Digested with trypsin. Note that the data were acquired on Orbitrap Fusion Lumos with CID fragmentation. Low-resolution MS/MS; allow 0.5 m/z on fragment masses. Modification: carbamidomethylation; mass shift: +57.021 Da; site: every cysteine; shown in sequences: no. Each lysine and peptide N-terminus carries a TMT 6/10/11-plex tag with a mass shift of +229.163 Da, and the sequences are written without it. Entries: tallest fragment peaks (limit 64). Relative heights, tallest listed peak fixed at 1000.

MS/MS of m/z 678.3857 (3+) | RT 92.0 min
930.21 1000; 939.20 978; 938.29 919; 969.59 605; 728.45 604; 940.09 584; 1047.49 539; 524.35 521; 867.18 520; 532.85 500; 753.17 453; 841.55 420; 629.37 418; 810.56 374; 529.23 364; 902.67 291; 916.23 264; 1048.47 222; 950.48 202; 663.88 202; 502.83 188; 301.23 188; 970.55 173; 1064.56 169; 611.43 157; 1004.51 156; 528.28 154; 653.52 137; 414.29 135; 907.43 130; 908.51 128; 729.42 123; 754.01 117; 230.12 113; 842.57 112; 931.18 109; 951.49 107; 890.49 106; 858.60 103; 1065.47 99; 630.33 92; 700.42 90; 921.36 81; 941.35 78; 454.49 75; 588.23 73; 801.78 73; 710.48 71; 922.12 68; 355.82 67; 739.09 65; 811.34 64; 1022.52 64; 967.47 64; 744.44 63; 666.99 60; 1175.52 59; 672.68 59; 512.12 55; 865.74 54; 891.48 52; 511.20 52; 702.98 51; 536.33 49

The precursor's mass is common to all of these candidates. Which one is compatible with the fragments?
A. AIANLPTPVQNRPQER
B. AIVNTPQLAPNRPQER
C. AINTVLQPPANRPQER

Candidate C. Matched b and y fragment ions: 9 for A, 12 for B and 19 for C.

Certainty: 0.99
Annotated peaks: 301.23 is b1; 414.29 is b2; 502.83 is y13^3+; 528.28 is b3; 529.23 is y4; 532.85 is y9^2+; 611.43 is b4-H2O; 629.37 is b4; 630.33 is b4 isotope; 653.52 is y11^2+; 672.68 is parent-H2O^3+; 700.42 is a5; 702.98 is y12^2+; 710.48 is b5-H2O; 728.45 is b5; 729.42 is b5 isotope; 753.17 is b12^2+; 810.56 is y14^2+; 841.55 is b6; 842.57 is b6 isotope; 865.74 is b14^2+; 867.18 is y15^2+; 930.21 is b15^2+; 950.48 is y8-NH3; 951.49 is y8-NH3 isotope; 967.47 is y8; 969.59 is b7; 970.55 is b7 isotope; 1064.56 is y9; 1065.47 is y9 isotope